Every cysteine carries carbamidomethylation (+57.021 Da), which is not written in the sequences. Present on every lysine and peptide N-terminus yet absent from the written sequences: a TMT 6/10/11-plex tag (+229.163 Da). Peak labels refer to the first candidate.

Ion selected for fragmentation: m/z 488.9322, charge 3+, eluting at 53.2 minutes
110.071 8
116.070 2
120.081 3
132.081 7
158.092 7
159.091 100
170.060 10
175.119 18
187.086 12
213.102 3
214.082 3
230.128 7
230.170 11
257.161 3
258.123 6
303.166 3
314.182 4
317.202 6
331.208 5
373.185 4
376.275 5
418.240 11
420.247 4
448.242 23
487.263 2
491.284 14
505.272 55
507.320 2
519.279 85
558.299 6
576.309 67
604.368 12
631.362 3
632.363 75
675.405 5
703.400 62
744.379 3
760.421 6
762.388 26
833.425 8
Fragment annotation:
immonium W: 159.09
b3: 519.28
b4: 632.36
y6: 576.31
b5: 703.40
y5: 505.27
y7: 762.39
b2: 448.24
y1: 175.12
a3: 491.28
a4: 604.37
cleaved tag: 230.17
y4: 418.24
y8: 833.43
y1-NH3: 158.09
int(AW-CO): 230.13
y6-H2O: 558.30
int(AW): 258.12
b1: 317.20
a5: 675.41
y3: 331.21
a2: 420.25
y3-NH3: 314.18
y7-NH3++: 373.19
y2-NH3: 257.16
y7-H2O: 744.38
y5-H2O: 487.26
Best match: SMALAWASSGVR
Match confidence: 99%
Molecular formula: C61[13C]4H106N17[15N]O18S | Calculated monoisotopic mass: 1463.7758 Da | Precursor mass error: -0.7 ppm | Source protein: Peroxisomal trans-2-enoyl-CoA reductase (Pecr, Q99MZ7) | Organism: Mus musculus | Observed mass: 1463.775 Da | Stretches of unproven order: G10-V11

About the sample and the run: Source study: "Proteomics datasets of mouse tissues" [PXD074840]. Organism of origin: Mus musculus. The sample: strain: C57BL/6N; sex: male and female mixed in TMT set. The protease used was trypsin. Instrument: Orbitrap Exploris 240, HCD.